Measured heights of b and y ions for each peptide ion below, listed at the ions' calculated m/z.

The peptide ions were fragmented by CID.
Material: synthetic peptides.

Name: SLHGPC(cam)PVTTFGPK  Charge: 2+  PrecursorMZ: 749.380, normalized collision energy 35
244.166 / 1 [y2], 301.187 / 2 [y3], 338.182 / 10 [b3], 375.174 / 1 [b7^2]
375.213 / 1 [y7^2], 395.204 / 7 [b4], 448.255 / 1 [y4], 475.232 / 1 [b9^2]
492.257 / 1 [b5], 503.755 / 1 [y9^2], 525.755 / 1 [b10^2], 549.303 / 2 [y5]
552.281 / 1 [y10^2], 580.792 / 5 [y11^2], 599.290 / 1 [b11^2], 627.800 / 1 [b12^2]
649.322 / 100 [y12^2], 650.351 / 10 [y6], 652.287 / 3 [b6], 705.864 / 2 [y13^2]
846.472 / 9 [y8], 848.408 / 3 [b8], 949.456 / 1 [b9], 1006.503 / 2 [y9]
1050.504 / 1 [b10], 1103.555 / 28 [y10], 1160.577 / 49 [y11], 1197.572 / 2 [b11]
1254.594 / 1 [b12], 1297.636 / 1 [y12], 1351.646 / 1 [b13]

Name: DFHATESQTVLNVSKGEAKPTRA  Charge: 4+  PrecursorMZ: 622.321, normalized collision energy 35
215.134 / 1 [y6^3], 222.632 / 2 [y4^2], 236.103 / 1 [b4^2], 246.156 / 1 [y2]
258.149 / 1 [y7^3], 263.103 / 1 [b2], 286.627 / 2 [b5^2], 286.679 / 2 [y5^2]
319.854 / 1 [y9^3], 322.198 / 13 [y6^2], 347.204 / 2 [y3], 348.865 / 1 [y10^3]
351.148 / 2 [b6^2], 381.888 / 10 [y11^3], 394.664 / 7 [b7^2], 400.162 / 15 [b3]
415.230 / 4 [y8^2], 419.902 / 6 [y12^3], 444.257 / 47 [y4], 457.597 / 23 [y13^3]
458.693 / 5 [b8^2], 471.199 / 9 [b4], 479.277 / 6 [y9^2], 509.217 / 16 [b9^2]
522.793 / 27 [y10^2], 524.302 / 13 [y15^3], 553.278 / 2 [b15^3], 558.751 / 7 [b10^2]
566.988 / 5 [y16^3], 572.246 / 44 [b5], 572.285 / 44 [b16^3], 572.328 / 44 [y11^2]
572.352 / 44 [y5], 595.999 / 26 [y17^3], 615.293 / 3 [b11^2], 615.299 / 3 [b17^3]
629.349 / 18 [y12^2], 643.389 / 9 [y6], 672.315 / 1 [b12^2], 681.676 / 3 [b19^3]
685.891 / 100 [y13^2], 696.375 / 76 [y20^3], 701.289 / 10 [b6], 721.849 / 8 [b13^2]
735.425 / 59 [y14^2], 742.061 / 30 [y21^3], 747.710 / 6 [b21^3], 765.365 / 1 [b14^2]
772.431 / 5 [y7], 785.949 / 65 [y15^2], 788.321 / 9 [b7], 791.084 / 3 [y22^3]
799.743 / 6 [b22^3], 829.413 / 21 [b15^2], 829.453 / 21 [y8], 849.979 / 3 [y16^2]
857.923 / 2 [b16^2], 893.495 / 7 [y17^2], 916.380 / 9 [b8], 922.445 / 23 [b17^2]
957.548 / 6 [y9], 957.963 / 6 [b18^2], 958.016 / 6 [y18^2], 1008.540 / 4 [y19^2]
1017.427 / 12 [b9], 1022.011 / 1 [b19^2], 1044.058 / 1 [y20^2], 1044.580 / 4 [y10]
1070.537 / 1 [b20^2], 1112.588 / 1 [y21^2], 1116.496 / 6 [b10], 1143.648 / 1 [y11]
1229.580 / 1 [b11], 1257.691 / 1 [y12], 1343.623 / 1 [b12], 1442.691 / 1 [b13]

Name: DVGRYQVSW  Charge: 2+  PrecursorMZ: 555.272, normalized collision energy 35
205.097 / 34 [y1], 215.103 / 7 [b2], 272.124 / 1 [b3], 292.129 / 69 [y2]
296.148 / 1 [b5^2], 360.177 / 1 [b6^2], 391.198 / 12 [y3], 409.711 / 3 [b7^2]
428.225 / 7 [b4], 448.225 / 4 [y7^2], 453.227 / 19 [b8^2], 497.759 / 2 [y8^2]
519.256 / 3 [y4], 591.289 / 5 [b5], 682.320 / 6 [y5], 719.347 / 28 [b6]
818.416 / 100 [b7], 838.421 / 1 [y6], 895.442 / 25 [y7], 905.448 / 65 [b8]
994.510 / 1 [y8]

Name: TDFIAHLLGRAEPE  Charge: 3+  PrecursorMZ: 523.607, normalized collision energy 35
148.060 / 1 [y1], 217.082 / 26 [b2], 245.113 / 25 [y2], 301.151 / 1 [y5^2]
343.169 / 1 [b6^2], 364.150 / 9 [b3], 374.156 / 1 [y3], 386.203 / 1 [y7^2]
399.711 / 1 [b7^2], 442.745 / 9 [y8^2], 445.193 / 1 [y4], 456.253 / 4 [b8^2]
477.234 / 4 [b4], 511.275 / 2 [y9^2], 546.793 / 31 [y10^2], 548.271 / 2 [b5]
562.814 / 1 [b10^2], 598.333 / 2 [b11^2], 601.294 / 1 [y5], 603.336 / 26 [y11^2]
658.315 / 13 [y6], 662.854 / 41 [b12^2], 676.870 / 100 [y12^2], 685.330 / 3 [b6]
711.380 / 6 [b13^2], 734.383 / 11 [y13^2], 771.400 / 4 [y7], 798.414 / 2 [b7]
884.484 / 2 [y8], 911.499 / 1 [b8], 1021.543 / 1 [y9], 1092.580 / 1 [y10]

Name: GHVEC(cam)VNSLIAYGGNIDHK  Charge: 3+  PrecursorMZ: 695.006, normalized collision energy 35
195.088 / 1 [b2], 200.103 / 1 [y3^2], 212.103 / 1 [b4^2], 284.172 / 10 [y2]
292.118 / 1 [b5^2], 294.156 / 14 [b3], 313.666 / 1 [y5^2], 342.177 / 2 [y6^2]
370.688 / 6 [y7^2], 398.674 / 1 [b7^2], 399.199 / 6 [y3], 423.199 / 8 [b4]
442.190 / 10 [b8^2], 452.220 / 14 [y8^2], 487.738 / 12 [y9^2], 498.732 / 7 [b9^2]
512.283 / 5 [y4], 544.280 / 13 [y10^2], 555.274 / 11 [b10^2], 583.229 / 6 [b5]
590.793 / 15 [b11^2], 626.326 / 4 [y5], 644.338 / 5 [y12^2], 672.324 / 7 [b12^2]
682.298 / 13 [b6], 683.347 / 66 [y6], 701.360 / 1 [y13^2], 729.346 / 2 [b14^2]
740.369 / 61 [y7], 750.894 / 2 [y14^2], 786.367 / 3 [b15^2], 796.341 / 4 [b7]
830.909 / 7 [y15^2], 842.909 / 6 [b16^2], 883.373 / 12 [b8], 895.431 / 58 [y16^2]
900.423 / 6 [b17^2], 903.432 / 57 [y8], 944.965 / 100 [y17^2], 968.952 / 16 [b18^2]
974.469 / 52 [y9], 996.457 / 27 [b9], 1013.494 / 1 [y18^2], 1087.553 / 23 [y10]
1109.541 / 11 [b10], 1180.578 / 10 [b11], 1200.637 / 2 [y11], 1287.669 / 1 [y12]
1343.641 / 3 [b12], 1400.663 / 1 [b13], 1401.712 / 1 [y13], 1500.781 / 1 [y14]
1571.727 / 1 [b15]

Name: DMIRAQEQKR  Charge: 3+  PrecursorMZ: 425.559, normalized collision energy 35
152.111 / 1 [y2^2], 175.119 / 16 [y1], 216.140 / 4 [y3^2], 247.075 / 6 [b2]
280.661 / 1 [y4^2], 303.214 / 5 [y2], 358.181 / 5 [b6^2], 360.159 / 4 [b3]
380.209 / 11 [y6^2], 431.272 / 6 [y3], 458.260 / 18 [y7^2], 486.732 / 5 [b8^2]
514.802 / 100 [y8^2], 516.260 / 28 [b4], 560.315 / 7 [y4], 580.322 / 10 [y9^2]
587.297 / 3 [b5], 688.374 / 1 [y5], 715.356 / 1 [b6], 759.411 / 1 [y6]
844.398 / 2 [b7], 972.457 / 1 [b8]

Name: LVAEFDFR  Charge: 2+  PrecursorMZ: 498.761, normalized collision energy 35
175.119 / 1 [y1], 213.160 / 27 [b2], 284.197 / 4 [b3], 322.187 / 10 [y2]
357.166 / 1 [y5^2], 392.685 / 3 [y6^2], 413.239 / 7 [b4], 437.214 / 5 [y3]
442.219 / 1 [y7^2], 560.308 / 2 [b5], 584.283 / 14 [y4], 675.335 / 8 [b6]
713.325 / 11 [y5], 784.362 / 100 [y6], 822.403 / 1 [b7], 883.431 / 2 [y7]

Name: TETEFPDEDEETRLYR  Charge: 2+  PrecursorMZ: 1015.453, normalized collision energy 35
332.145 / 1 [b3], 338.182 / 3 [y2], 451.266 / 6 [y3], 461.188 / 5 [b4]
541.267 / 5 [y8^2], 605.789 / 49 [y9^2], 607.367 / 2 [y4], 608.256 / 8 [b5]
663.302 / 6 [y10^2], 705.309 / 1 [b6], 708.415 / 20 [y5], 711.828 / 22 [y11^2]
785.363 / 75 [y12^2], 820.336 / 8 [b7], 837.458 / 10 [y6], 846.865 / 1 [b14^2]
849.884 / 5 [y13^2], 900.408 / 100 [y14^2], 928.397 / 1 [b15^2], 949.379 / 9 [b8]
964.929 / 3 [y15^2], 966.500 / 65 [y7], 1064.406 / 13 [b9], 1081.527 / 13 [y8]
1193.448 / 7 [b10], 1210.570 / 37 [y9], 1322.491 / 2 [b11], 1325.597 / 2 [y10]
1422.650 / 10 [y11], 1423.538 / 2 [b12], 1569.718 / 1 [y12], 1579.639 / 4 [b13]
1692.724 / 2 [b14], 1698.761 / 1 [y13], 1799.808 / 1 [y14], 1855.787 / 12 [b15]

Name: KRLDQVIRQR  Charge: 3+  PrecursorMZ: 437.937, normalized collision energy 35
143.105 / 1 [b2^2], 152.092 / 1 [y2^2], 175.119 / 10 [y1], 230.143 / 1 [y3^2]
257.161 / 2 [b4^2], 285.203 / 6 [b2], 303.178 / 4 [y2], 321.190 / 2 [b5^2]
370.724 / 4 [b6^2], 398.287 / 4 [b3], 400.248 / 100 [y6^2], 457.762 / 3 [y7^2]
459.279 / 3 [y3], 505.317 / 11 [b8^2], 513.314 / 52 [b4], 514.304 / 27 [y8^2]
569.346 / 15 [b9^2], 572.363 / 2 [y4], 641.373 / 5 [b5], 671.431 / 1 [y5]
740.441 / 3 [b6], 799.490 / 1 [y6], 853.525 / 1 [b7], 914.517 / 1 [y7]
1027.601 / 1 [y8]

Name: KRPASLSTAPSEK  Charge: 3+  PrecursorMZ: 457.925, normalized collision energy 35
143.105 / 3 [b2^2], 147.113 / 5 [y1], 227.150 / 2 [b4^2], 230.624 / 14 [y4^2]
266.142 / 7 [y5^2], 270.666 / 4 [b5^2], 276.155 / 6 [y2], 285.203 / 10 [b2]
316.666 / 16 [y6^2], 327.208 / 83 [b6^2], 360.182 / 24 [y7^2], 363.187 / 41 [y3]
370.724 / 63 [b7^2], 382.256 / 3 [b3], 416.724 / 8 [y8^2], 421.248 / 40 [b8^2]
453.293 / 5 [b4], 460.240 / 4 [y4], 505.293 / 12 [b10^2], 531.277 / 93 [y5]
540.325 / 13 [b5], 544.285 / 16 [y11^2], 548.809 / 4 [b11^2], 613.330 / 30 [b12^2]
622.336 / 21 [y12^2], 632.325 / 100 [y6], 653.409 / 47 [b6], 719.357 / 100 [y7]
740.441 / 11 [b7], 832.441 / 3 [y8], 841.489 / 1 [b8], 912.526 / 3 [b9]
919.473 / 1 [y9]

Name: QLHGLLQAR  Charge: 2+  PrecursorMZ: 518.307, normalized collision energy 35
175.119 / 12 [y1], 242.150 / 4 [b2], 244.153 / 3 [y4^2], 246.156 / 12 [y2]
275.161 / 1 [b5^2], 329.206 / 1 [y6^2], 374.215 / 21 [y3], 379.209 / 10 [b3]
395.732 / 2 [b7^2], 397.735 / 100 [y7^2], 431.251 / 4 [b8^2], 436.230 / 2 [b4]
454.277 / 10 [y8^2], 487.299 / 30 [y4], 549.314 / 14 [b5], 600.383 / 6 [y5]
657.404 / 35 [y6], 662.398 / 3 [b6], 790.457 / 5 [b7], 794.463 / 34 [y7]
861.494 / 6 [b8], 907.547 / 5 [y8]